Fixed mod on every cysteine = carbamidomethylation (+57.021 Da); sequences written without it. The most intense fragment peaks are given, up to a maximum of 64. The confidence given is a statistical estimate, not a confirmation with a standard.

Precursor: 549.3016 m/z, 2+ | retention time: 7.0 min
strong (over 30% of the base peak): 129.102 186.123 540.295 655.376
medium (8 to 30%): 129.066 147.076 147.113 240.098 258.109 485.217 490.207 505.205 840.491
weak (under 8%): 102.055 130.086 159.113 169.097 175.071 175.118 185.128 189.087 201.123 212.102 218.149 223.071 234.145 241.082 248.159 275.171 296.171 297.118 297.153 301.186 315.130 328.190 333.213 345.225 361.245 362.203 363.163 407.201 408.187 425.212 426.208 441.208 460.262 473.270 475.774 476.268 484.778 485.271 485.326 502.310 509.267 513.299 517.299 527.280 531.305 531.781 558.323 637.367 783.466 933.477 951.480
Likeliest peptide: EQGKPPVSGAK [very high]
Formula: C47H80N14O16 | Precursor error: +0.9 ppm | Intensity explained: 68% | Protein: glutamate synthase (ferredoxin) (AXG93_3217s1470, A0A176VWF3) | Position in protein: 187-197 | Species: Marchantia polymorpha
Labelled peaks:
102.06 → a_1
129.07 → GA internal
129.10 → y_1-H2O
130.09 → y_1-NH3
147.11 → y_1
186.12 → GK internal
201.12 → y_2-NH3
218.15 → y_2
240.10 → b_2-H2O
241.08 → b_2-NH3
258.11 → b_2
275.17 → y_3
297.12 → b_3-H2O
315.13 → b_3
328.19 → y_7(2+)
362.20 → y_4
425.21 → b_4-H2O
475.77 → y_10-H2O(2+)
476.27 → y_10-NH3(2+)
484.78 → y_10(2+)
509.27 → PPVSGA internal
540.30 → precursor-H2O(2+)
558.32 → y_6
637.37 → y_7-H2O
655.38 → y_7
783.47 → y_8
840.49 → y_9
933.48 → b_10-H2O
951.48 → b_10

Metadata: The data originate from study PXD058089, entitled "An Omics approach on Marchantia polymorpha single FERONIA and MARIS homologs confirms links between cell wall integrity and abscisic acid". Organism of origin: Marchantia polymorpha. The proteins were cleaved with trypsin. The spectra come from Q Exactive Plus, and fragmentation was by HCD.